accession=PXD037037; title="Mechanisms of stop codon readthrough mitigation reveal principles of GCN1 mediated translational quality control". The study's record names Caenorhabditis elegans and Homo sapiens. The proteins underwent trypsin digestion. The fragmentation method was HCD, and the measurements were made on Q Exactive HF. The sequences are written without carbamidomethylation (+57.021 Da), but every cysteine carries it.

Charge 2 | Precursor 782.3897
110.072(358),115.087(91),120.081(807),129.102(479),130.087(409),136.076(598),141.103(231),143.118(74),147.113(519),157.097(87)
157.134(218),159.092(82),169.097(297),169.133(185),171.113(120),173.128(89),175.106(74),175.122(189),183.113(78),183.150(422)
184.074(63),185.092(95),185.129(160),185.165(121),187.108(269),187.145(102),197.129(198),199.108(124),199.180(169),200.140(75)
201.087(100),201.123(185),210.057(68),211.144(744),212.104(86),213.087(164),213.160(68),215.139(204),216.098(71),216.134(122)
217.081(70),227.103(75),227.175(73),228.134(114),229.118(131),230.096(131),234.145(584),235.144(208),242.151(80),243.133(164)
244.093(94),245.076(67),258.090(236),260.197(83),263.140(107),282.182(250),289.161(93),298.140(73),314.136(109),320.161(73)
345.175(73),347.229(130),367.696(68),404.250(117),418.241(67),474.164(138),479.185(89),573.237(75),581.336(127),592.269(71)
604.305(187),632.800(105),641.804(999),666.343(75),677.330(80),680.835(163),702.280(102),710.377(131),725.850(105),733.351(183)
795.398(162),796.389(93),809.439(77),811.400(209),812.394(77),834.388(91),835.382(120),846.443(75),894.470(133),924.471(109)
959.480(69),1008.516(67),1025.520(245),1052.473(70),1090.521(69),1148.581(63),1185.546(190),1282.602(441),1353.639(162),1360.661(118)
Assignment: LPAPCTDVESFLSK - firm, 99%
Modifications: only the fixed ones
Monoisotopic mass: 1562.7650 Da
Bonds covered: 12 of 13
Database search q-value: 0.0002
Protein: Integrator complex subunit 1 R4 domain-containing protein (CELE_F32H2.10, Q95QH1)
Protein positions: 151-164
Precursor neutral mass: 1562.765 Da
Order not shown by the fragments: S10-F11
Annotated peaks:
y1 147.11
y2 234.15
y3 347.23
y5 581.34
y6 710.38
y7 809.44
y8 924.47
y9 1025.52
y10 1185.55
y11 1282.60
y11++ 641.80
y12 1353.64
y12++ 677.33
y13++ 725.85
b2 211.14
b3 282.18
y1-H2O 129.10
y1-NH3 130.09
y2-H2O 216.13
y11-H2O++ 632.80
b10-H2O 1052.47
a2 183.15
internal-PCTD 474.16
internal-PCTDV 573.24
internal-PCTDVE 702.28
F immonium 120.08